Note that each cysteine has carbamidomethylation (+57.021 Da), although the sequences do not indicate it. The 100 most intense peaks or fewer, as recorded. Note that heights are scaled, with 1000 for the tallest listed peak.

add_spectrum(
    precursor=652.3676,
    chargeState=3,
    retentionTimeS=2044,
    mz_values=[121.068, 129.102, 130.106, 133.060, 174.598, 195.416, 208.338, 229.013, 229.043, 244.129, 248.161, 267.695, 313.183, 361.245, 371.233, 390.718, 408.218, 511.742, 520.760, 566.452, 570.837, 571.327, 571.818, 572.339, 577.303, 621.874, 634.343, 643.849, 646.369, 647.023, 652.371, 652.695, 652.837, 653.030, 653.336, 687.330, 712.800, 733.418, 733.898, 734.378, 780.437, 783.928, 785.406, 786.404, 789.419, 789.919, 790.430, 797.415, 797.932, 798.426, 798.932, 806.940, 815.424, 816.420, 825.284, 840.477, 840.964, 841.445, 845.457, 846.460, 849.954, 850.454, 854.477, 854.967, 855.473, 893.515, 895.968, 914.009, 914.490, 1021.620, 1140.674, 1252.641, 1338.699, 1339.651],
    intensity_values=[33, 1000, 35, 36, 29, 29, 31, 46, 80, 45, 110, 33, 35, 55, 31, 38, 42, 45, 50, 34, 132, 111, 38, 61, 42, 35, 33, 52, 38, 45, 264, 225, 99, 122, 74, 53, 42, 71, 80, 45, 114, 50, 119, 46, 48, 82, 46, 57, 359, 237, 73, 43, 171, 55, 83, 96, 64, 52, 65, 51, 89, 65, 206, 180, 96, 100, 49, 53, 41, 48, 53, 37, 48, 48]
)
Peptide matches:
1) KKSLDQDPVVRAQEIKT, 0.90
Formula: C84H147N25O28 | Theoretical neutral mass: 1954.0847 Da | Bond coverage: 7 of 16 | From protein: Heat shock protein 105 kDa (HSPH1, Q92598) | Protein's organism: Homo sapiens | Residues whose order the peaks leave open: S3-D5, Q6-D7, P8-Q13, K16-T17
Ions assigned: {"129.102": "b2++", "797.932": "b14++", "652.371": "precursor+++", "798.426": "b14++ isotope", "854.477": "b15++", "815.424": "b7+", "570.837": "y10++", "248.161": "y2+", "849.954": "y15++", "789.919": "b14-NH3++ isotope", "798.932": "b14++ 2nd isotope", "733.418": "b13++", "845.457": "b15-H2O++", "850.454": "y15++ isotope", "572.339": "b5+", "797.415": "b7-H2O+", "361.245": "y3+", "1140.674": "y10+", "914.009": "y16++", "841.445": "y15-NH3++", "789.419": "b14-NH3++", "408.218": "b7++", "646.369": "precursor-H2O+++"}

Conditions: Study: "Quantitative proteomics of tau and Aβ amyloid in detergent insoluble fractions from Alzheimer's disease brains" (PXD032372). Organism(s): Homo sapiens. Sample details: material: frontal cortex; clinical group: Alzheimer's disease. Digestion was done with Lys-N. The measurements used Orbitrap Eclipse as the mass spectrometer and HCD for fragmentation.